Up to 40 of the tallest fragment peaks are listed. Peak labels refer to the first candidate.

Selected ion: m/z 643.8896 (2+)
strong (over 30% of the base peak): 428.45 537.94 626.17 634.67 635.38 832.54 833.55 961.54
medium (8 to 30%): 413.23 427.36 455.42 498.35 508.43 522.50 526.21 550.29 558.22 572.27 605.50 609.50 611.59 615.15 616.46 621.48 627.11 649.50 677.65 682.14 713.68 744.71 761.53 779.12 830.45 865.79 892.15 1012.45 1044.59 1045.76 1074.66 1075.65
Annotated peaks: y6 761.53 | y7 832.54 | y8 961.54 | y9 1074.66 | y9(2+) 537.94 | b4 455.42 | b5 526.21 | b5-H2O 508.43 | b6-H2O 621.48 | a4 427.36 | a5 498.35 | p-H2O(2+) 634.67 | y9 isotope 1075.65
Candidates, best first:
  VLIEALPYIQK, probability 0.99
Elemental formula: C62H103N13O16
Theoretical neutral mass: 1285.7646 Da
Error: +0.1 ppm
Bond coverage: 4 of 10
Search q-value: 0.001
Precursor neutral mass: 1285.765 Da
Residues whose order the peaks leave open: V1-L2, L6-K11

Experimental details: Species in the dataset: Bathymodiolus thermophilus and Bathymodiolus azoricus. Sample conditions: material: gill tissue. Proteins were proteolysed with trypsin. MS2 resolution: low (0.5 m/z tolerance).